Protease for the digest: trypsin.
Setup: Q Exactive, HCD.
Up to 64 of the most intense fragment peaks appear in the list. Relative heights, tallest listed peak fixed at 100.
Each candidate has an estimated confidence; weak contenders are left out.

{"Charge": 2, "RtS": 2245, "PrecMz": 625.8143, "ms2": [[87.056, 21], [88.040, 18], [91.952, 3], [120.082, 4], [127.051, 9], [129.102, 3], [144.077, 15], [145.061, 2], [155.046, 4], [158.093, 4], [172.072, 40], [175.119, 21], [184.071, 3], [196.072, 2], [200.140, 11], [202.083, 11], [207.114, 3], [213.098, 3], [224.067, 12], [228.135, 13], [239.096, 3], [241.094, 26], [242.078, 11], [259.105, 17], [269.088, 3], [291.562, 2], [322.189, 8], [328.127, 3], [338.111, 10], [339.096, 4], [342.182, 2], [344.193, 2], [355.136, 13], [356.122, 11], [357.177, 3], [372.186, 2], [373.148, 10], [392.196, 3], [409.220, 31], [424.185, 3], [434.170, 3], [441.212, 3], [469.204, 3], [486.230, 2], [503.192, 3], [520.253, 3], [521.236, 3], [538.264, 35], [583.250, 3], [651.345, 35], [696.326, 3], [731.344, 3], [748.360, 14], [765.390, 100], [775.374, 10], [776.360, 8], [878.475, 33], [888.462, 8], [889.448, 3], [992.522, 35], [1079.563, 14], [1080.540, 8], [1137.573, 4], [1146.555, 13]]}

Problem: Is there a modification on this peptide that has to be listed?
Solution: Negative.

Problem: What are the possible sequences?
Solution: NGSNINLESFR (confidence 99%)

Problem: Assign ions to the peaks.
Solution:
87.06 → a1
120.08 → Imm-F
127.05 → GS-H2O internal
144.08 → a2
145.06 → GS internal
155.05 → b2-NH3
158.09 → y1-NH3
172.07 → b2
175.12 → y1
184.07 → SN-H2O internal
200.14 → NI-CO internal
202.08 → SN internal
228.14 → NI internal
241.09 → b3-H2O
242.08 → b3-NH3
259.11 → b3
322.19 → y2
355.14 → b4-H2O
356.12 → b4-NH3
357.18 → NLE internal
372.19 → GSNI internal
373.15 → b4
392.20 → y3-NH3
409.22 → y3
469.20 → b5-NH3
486.23 → b5
520.25 → y4-H2O
521.24 → y4-NH3
538.26 → y4
583.25 → b6-NH3
651.35 → y5
696.33 → b7-NH3
748.36 → y6-NH3
765.39 → y6
878.48 → y7
992.52 → y8

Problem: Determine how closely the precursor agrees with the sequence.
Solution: Theoretical m/z = 625.8098, thus error = +7.1 ppm.